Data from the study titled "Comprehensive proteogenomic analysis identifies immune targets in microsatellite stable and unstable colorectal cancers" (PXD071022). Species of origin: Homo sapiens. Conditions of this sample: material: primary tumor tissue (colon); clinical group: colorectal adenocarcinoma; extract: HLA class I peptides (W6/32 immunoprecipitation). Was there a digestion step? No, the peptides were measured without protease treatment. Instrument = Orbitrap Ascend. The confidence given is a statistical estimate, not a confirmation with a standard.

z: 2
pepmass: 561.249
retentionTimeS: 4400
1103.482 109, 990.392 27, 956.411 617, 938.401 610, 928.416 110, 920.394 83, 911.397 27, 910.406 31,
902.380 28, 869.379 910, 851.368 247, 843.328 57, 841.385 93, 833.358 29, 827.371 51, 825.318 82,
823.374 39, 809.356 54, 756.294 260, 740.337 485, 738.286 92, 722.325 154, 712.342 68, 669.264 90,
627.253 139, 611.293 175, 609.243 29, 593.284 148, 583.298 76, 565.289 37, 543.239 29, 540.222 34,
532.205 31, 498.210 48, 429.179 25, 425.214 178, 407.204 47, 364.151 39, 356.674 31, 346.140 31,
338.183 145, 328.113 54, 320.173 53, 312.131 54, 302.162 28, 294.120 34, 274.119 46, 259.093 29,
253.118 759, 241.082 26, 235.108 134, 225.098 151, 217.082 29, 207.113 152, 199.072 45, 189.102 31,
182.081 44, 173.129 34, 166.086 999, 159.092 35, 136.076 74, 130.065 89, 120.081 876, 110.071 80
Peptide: ISHSWEESF
Confidence: 0.99
PTMs: none; Share of listed intensity explained: 81%; Bonds covered: 6 of 8; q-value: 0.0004; Protein: PPP2R1A-PPP2R2A-interacting phosphatase regulator 1 (PABIR1, Q96E09); Position in protein: 113-121; Precursor neutral mass: 1120.483 Da
Annotated peaks: y1 +F 166.086, y2 +S 253.118, b3 +ISH 338.183, b4 +S 425.214, b5 +W 611.293, b6 +E 740.337, b7 +E 869.379, b8 +S 956.411, y2-H2O 235.108, y3-H2O 364.151, y8-H2O 990.392, b3-H2O 320.173, b4-H2O 407.204, b5-H2O 593.284, b6-H2O 722.325, b7-H2O 851.368, b8-H2O 938.401, a2 173.129, a5 583.298, a6 712.342, a7 841.385, a8 928.416, internal ES-H2O 199.072, internal ES 217.082, internal SH 225.098, internal EE-H2O 241.082, internal EE 259.093, internal SW 274.119, internal SHS-H2O 294.120, internal SHS 312.131, internal SHSW 498.210, internal SWEE 532.205, internal HSWE 540.222, immonium H 110.071, immonium F 120.081, immonium W 159.092